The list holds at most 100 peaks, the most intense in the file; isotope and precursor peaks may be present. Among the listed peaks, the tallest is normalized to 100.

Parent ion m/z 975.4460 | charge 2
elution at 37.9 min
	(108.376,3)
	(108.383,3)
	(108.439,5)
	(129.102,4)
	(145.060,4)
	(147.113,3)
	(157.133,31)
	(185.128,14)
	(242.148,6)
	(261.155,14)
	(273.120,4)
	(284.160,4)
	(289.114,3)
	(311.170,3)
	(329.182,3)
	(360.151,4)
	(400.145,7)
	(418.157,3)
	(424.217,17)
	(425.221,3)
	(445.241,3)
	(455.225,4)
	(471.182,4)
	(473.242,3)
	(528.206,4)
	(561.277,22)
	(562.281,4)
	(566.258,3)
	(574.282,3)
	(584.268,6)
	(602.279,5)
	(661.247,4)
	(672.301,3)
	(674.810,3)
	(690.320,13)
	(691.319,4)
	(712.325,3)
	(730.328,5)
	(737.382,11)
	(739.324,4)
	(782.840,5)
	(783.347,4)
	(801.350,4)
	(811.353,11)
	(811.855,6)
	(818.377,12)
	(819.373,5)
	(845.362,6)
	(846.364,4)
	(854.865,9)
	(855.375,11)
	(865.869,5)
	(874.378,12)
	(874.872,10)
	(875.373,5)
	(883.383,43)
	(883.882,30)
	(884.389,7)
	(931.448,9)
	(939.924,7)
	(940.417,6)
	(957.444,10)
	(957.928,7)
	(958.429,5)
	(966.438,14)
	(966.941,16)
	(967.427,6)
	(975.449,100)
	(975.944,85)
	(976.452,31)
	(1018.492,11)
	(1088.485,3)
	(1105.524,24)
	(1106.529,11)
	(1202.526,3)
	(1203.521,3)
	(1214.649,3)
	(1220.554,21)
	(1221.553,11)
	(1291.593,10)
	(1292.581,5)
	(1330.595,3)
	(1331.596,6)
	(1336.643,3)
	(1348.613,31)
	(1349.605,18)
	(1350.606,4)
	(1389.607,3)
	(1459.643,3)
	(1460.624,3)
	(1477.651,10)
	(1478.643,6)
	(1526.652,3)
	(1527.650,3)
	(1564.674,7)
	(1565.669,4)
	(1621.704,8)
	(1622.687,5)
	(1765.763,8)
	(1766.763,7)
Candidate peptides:
#1 AIGSGSEGADSSLQEHYNK, probability 99%
Modified residues: none
Formula: C80H124N24O33
Calculated monoisotopic mass: 1948.8763 Da
Mass error: +0.6 ppm
Explained intensity: 89%
Cleavages seen: 18 of 18
Residues the ladder does not order: none
What each peak is:
precursor^2 975.449
precursor^2 isotope 975.944
y17^2 883.383
a2 157.133
precursor^2 2nd isotope 976.452
y12 1348.613
y17^2 isotope 883.882
y9 1105.524
y4 561.277
y10 1220.554
y12 isotope 1349.605
y3 424.217
precursor-H2O^2 isotope 966.941
y2 261.155
b2 185.128
precursor-H2O^2 966.438
y5 690.320
y6 818.377
y17-H2O^2 874.378
y10 isotope 1221.553
y15^2 811.353
y16^2 isotope 855.375
y8 1018.492
y9 isotope 1106.529
y11 1291.593
y17-H2O^2 isotope 874.872
y13 1477.651
y16^2 854.865
y7 931.448
y15 1621.704
y17 1765.763
y17 isotope 1766.763
y17^2 2nd isotope 884.389
y18^2 939.924
y14 1564.674
y15^2 isotope 811.855
b7-H2O 584.268
b10 845.362
y18^2 isotope 940.417
y12-NH3 1331.596
b3 242.148
y13 isotope 1478.643
b9 730.328
b7 602.279
y6 isotope 819.373
y14^2 782.840
y17-H2O^2 2nd isotope 875.373
y14 isotope 1565.669
y4 isotope 562.281
y12 2nd isotope 1350.606
internal GS 145.060
y1-H2O 129.102
y5 isotope 691.319
b10 isotope 846.364
b6-H2O 455.225
y6-NH3 801.350
y14^2 isotope 783.347
y13^2 739.324
y1 147.113
internal GSGS 289.114
a7 574.282
y13-H2O 1459.643
y12-H2O 1330.595
y10-NH3 1203.521
y12^2 674.810
y3 isotope 425.221
y9-NH3 1088.485
b4 329.182
y13-NH3 1460.624
b4-H2O 311.170
y5-H2O 672.301
y10-H2O 1202.526
b16 1526.652
b6 473.242
b9-H2O 712.325
b15 1389.607
b16 isotope 1527.650
a6 445.241

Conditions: The sample was obtained from Marchantia polymorpha. Conditions of this sample: run type: fraction series; material: thallus with rhizoids; pooled conditions: Tak-1, Tak-2, Mpfer-1, Mpmri-1; extract: strong cation exchange fractionation; fraction: SCX fraction 5. Digestion protease: trypsin. The fragmentation method was HCD, and the measurements were made on Q Exactive Plus.